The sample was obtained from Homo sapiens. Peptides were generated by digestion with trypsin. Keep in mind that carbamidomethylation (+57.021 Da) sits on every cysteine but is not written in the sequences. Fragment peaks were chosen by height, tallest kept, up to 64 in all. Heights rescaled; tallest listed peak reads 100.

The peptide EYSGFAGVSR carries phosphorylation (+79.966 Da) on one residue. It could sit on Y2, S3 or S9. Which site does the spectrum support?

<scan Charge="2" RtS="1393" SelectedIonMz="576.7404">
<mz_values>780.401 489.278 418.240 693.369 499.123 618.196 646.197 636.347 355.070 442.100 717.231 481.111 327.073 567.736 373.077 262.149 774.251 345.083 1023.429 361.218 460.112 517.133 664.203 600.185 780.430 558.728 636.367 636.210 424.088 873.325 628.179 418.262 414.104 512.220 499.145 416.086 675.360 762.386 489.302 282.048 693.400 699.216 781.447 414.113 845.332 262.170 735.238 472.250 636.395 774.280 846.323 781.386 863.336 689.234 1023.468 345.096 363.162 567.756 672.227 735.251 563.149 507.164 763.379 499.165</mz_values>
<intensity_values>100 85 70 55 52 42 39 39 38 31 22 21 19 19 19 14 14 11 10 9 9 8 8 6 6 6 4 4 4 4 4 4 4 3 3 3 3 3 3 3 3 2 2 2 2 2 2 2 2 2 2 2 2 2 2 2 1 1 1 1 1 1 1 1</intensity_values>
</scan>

b_2 at 373.077 and y_8 at 780.401 will fit Y2 but will not fit S3. The assignment to Y2 agrees with y_4 at 418.240, y_5 at 489.278 and y_8 at 780.401, while the assignment to S9 does not. Result: site Y2, EY(+79.97)SGFAGVSR.

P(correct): 99%
Peaks accounted for:
- y_2, 262.149
- a_2, 345.083
- b_2-H2O, 355.070
- y_3, 361.218
- b_2, 373.077
- y_4, 418.240
- b_3-H2O, 442.100
- b_3, 460.112
- y_5-NH3, 472.250
- y_5, 489.278
- b_4-H2O, 499.123
- y_9^2, 512.220
- b_4, 517.133
- p-H2O^2, 567.736
- a_5, 636.210
- y_6, 636.347
- b_5-H2O, 646.197
- b_5, 664.203
- y_7-H2O, 675.360
- y_7, 693.369
- b_6-H2O, 717.231
- b_6, 735.238
- y_8-H2O, 762.386
- y_8-NH3, 763.379
- b_7-H2O, 774.251
- y_8, 780.401
- b_8-H2O, 873.325
- y_9, 1023.429